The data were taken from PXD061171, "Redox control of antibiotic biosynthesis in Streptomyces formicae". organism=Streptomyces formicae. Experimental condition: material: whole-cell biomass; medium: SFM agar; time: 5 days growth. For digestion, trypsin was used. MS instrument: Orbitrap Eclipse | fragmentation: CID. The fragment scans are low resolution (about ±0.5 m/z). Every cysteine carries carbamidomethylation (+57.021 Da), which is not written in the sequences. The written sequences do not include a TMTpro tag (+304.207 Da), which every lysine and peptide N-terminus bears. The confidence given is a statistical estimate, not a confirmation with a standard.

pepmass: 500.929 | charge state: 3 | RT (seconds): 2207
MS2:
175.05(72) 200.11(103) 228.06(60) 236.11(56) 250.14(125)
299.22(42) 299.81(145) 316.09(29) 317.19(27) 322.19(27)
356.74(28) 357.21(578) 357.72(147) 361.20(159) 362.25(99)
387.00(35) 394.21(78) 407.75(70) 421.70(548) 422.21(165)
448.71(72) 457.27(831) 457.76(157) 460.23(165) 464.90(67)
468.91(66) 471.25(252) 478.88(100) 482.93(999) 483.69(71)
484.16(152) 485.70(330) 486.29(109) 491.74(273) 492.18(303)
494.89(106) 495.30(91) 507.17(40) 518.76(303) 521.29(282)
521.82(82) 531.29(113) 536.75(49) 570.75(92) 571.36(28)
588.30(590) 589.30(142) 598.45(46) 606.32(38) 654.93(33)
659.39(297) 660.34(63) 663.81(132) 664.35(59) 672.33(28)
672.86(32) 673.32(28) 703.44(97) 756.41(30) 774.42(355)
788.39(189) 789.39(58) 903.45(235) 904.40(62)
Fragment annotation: 175.05 = y1 +R; 361.20 = y3 +AD; 460.23 = y4 +V; 531.29 = y5 +A; 588.30 = y6 +G; 659.39 = y7 +A; 788.39 = y8 +E; 903.45 = y9 +D; 250.14 = b2²⁺ +GH; 598.45 = b3 +V; 299.81 = b3²⁺; 357.21 = b4²⁺ +D; 421.70 = b5²⁺ +E; 457.27 = b6²⁺ +A; 485.70 = b7²⁺ +G; 521.29 = b8²⁺ +A; 606.32 = b10²⁺ +VA; 663.81 = b11²⁺ +D; 471.25 = a2; 570.75 = b9²⁺ or y11²⁺; 494.89 = parent-H2O³⁺; 589.30 = y6 13C; 660.34 = y7 13C; 789.39 = y8 13C; 904.40 = y9 13C
Interpretation: GHVDEAGAVADR 0.99
Molecular formula: C56[13C]7H102N18[15N]2O22 | Explained intensity: 55% | Bonds covered: 10 of 11 | Protein: Cys-tRNA(Pro) deacylase YbaK (KY5_7030, A0A291QKF2) | Order taken from the database: G1-H2